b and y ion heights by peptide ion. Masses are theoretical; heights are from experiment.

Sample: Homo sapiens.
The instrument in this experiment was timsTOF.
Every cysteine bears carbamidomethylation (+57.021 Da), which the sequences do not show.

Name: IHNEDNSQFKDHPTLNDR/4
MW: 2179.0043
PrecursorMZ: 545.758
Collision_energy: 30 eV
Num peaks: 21
251.150 38 b2
358.190 81 y6^2+
362.156 78 b6^2+
404.189 82 y3
426.720 62 y7^2+
494.236 43 b4
517.273 83 y4
543.236 38 b9^2+
548.281 60 y9^2+
609.263 95 b5
618.321 44 y5
621.815 100 y10^2+
715.373 59 y6
723.306 24 b6
729.360 66 y12^2+
843.895 50 y14^2+
852.432 13 y7
938.396 23 b8
965.438 37 y16^2+
967.459 39 y8
1085.465 47 b9

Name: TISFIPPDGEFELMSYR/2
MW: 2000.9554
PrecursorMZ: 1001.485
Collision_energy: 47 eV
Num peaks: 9
302.171 44 b3
425.214 6 y3
449.239 100 b4
556.255 90 y4
562.324 53 b5
945.450 18 y7
1074.492 32 y8
1131.514 46 y9
1440.646 36 y12

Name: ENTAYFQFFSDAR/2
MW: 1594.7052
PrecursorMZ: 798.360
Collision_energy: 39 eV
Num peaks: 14
244.093 59 b2
345.140 43 b3
416.178 75 b4
448.215 66 y4
579.241 45 b5
595.283 59 y5
742.352 66 y6
854.368 7 b7
870.410 94 y7
1001.436 55 b8
1017.479 100 y8
1180.542 44 y9
1251.579 8 y10
1466.670 18 y12

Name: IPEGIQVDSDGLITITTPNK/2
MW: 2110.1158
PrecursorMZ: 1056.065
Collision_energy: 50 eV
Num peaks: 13
358.208 54 y3
397.208 59 b4
510.292 75 b5
560.304 100 y5
638.351 69 b6
673.388 7 y6
737.419 31 b7
774.436 32 y7
852.446 39 b8
939.478 43 b9
1000.604 7 y9
1057.625 61 y10
1172.652 46 y11

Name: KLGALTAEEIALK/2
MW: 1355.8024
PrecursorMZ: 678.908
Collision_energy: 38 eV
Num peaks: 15
331.234 95 y3
370.245 73 b4
444.318 100 y4
483.329 77 b5
702.403 90 y6
773.440 66 y7
784.456 52 b8
874.488 70 y8
913.499 73 b9
987.572 20 y9
1026.583 54 b10
1097.620 48 b11
1115.631 40 y11
1210.704 36 b12
1228.715 23 y12

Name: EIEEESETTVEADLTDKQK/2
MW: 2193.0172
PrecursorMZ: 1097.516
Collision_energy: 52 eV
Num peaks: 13
372.177 100 b3
403.266 42 y3
501.219 59 b4
619.341 49 y5
717.294 37 b6
732.425 98 y6
846.336 63 b7
847.452 73 y7
918.489 64 y8
947.384 29 b8
1047.532 36 y9
1146.600 67 y10
1348.695 35 y12

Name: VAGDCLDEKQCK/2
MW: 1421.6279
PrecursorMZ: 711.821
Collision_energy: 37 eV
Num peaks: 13
307.143 56 y2
343.161 17 b4
435.202 47 y3
503.192 35 b5
563.297 39 y4
692.340 49 y5
731.303 7 b7
807.367 38 y6
920.451 17 y7
1080.481 100 y8
1195.508 6 y9
1252.530 23 y10
1323.567 9 y11

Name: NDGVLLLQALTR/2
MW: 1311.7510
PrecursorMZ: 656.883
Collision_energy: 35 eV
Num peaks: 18
230.077 18 b2
276.167 15 y2
287.099 19 b3
386.167 40 b4
389.251 37 y3
460.288 31 y4
499.251 27 b5
588.346 62 y5
612.335 18 b6
701.430 100 y6
725.419 17 b7
814.515 89 y7
853.478 4 b8
924.515 12 b9
927.599 69 y8
1026.667 13 y9
1083.688 19 y10
1198.715 7 y11